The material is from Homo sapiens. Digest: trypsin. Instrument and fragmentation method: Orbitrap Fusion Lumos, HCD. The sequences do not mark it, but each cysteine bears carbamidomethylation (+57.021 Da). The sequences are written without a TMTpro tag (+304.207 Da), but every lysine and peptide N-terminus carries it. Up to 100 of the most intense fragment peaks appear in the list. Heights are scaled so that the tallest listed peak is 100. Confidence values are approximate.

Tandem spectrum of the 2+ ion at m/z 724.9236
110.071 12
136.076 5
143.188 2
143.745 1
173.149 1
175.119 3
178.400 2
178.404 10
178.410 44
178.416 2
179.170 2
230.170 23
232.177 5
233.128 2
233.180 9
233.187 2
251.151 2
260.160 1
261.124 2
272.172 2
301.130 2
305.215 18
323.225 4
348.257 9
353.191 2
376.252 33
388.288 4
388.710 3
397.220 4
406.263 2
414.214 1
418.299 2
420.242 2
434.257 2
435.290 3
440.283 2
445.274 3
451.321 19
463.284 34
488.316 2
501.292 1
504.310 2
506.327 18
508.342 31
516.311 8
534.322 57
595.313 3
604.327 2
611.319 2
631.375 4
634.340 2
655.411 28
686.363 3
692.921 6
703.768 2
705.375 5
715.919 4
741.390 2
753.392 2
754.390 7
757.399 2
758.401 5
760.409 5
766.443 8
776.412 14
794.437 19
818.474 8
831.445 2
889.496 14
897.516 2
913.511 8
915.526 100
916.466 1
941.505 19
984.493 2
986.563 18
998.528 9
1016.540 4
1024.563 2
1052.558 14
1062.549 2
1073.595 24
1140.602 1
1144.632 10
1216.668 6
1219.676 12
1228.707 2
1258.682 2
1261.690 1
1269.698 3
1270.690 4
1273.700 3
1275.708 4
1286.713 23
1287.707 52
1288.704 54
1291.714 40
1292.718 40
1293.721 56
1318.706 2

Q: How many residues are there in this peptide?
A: 8 residues long.

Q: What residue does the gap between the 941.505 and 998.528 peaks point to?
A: Gap: 57.023 | Match: glycine (G) | Residue mass: 57.021

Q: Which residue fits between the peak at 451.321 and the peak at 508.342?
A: Delta = 57.021; match: glycine (G) (residue mass 57.021).

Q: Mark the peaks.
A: 915.526 is y5, 534.322 is b3, 463.284 is b2, 376.252 is b1, 508.342 is y2, 655.411 is y3, 1073.595 is y7, 794.437 is b5, 941.505 is b6, 451.321 is y1, 986.563 is y6, 305.215 is cleaved tag, 506.327 is a3, 348.257 is a1, 998.528 is b7, 516.311 is b3-H2O, 818.474 is y4, 766.443 is a5, 913.511 is a6, 136.076 is imm. Y, 715.919 is precursor-H2O++, 631.375 is b4, 435.290 is a2, 445.274 is b2-H2O, 233.128 is int(PY-CO), 261.124 is int(PY)

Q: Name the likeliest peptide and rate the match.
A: ASAPYFGK (99%)

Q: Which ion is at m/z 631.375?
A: It is b4 at m/z 631.375: the first 4 residues (ASAP), charge 1+.

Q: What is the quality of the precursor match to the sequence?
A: Computed m/z 724.9233, giving +0.4 ppm error.

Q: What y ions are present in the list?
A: y1, y2, y3, y4, y5, y6 and y7.